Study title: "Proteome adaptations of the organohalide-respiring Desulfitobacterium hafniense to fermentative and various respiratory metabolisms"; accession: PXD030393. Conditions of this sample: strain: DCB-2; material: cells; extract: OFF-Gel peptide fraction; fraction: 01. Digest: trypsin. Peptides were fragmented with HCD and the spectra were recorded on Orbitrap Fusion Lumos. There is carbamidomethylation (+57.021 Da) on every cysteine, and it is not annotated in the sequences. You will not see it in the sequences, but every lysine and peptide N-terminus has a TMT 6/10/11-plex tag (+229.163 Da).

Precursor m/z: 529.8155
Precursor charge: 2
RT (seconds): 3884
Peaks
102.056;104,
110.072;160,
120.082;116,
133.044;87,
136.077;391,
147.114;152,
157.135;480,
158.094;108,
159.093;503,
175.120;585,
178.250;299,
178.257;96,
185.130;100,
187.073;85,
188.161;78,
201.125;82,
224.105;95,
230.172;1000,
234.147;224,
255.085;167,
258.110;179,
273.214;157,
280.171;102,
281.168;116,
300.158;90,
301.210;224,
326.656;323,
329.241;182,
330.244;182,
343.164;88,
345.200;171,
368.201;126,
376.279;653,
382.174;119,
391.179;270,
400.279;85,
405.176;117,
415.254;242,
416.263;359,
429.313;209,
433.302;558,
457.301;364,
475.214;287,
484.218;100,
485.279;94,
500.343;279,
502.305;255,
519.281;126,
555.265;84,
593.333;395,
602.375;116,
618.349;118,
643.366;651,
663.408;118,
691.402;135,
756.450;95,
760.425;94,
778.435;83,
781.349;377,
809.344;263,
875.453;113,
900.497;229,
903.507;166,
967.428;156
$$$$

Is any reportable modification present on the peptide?
No, none.

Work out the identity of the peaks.
175.120 y1+ +R; 416.263 y3+ +LQ; 301.210 b1+ +A; 415.254 b2+ +N; 643.366 b4+ +LD; 756.450 b5+ +L; 158.094 y1-NH3+; 273.214 a1+; 500.343 a3+; 230.172 tag ion

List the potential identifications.
#1 ANLDLQR | 90%

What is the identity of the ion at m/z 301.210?
For m/z 301.210, the assignment is b1+: the first residue (A), charge 1+.

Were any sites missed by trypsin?
No missed sites.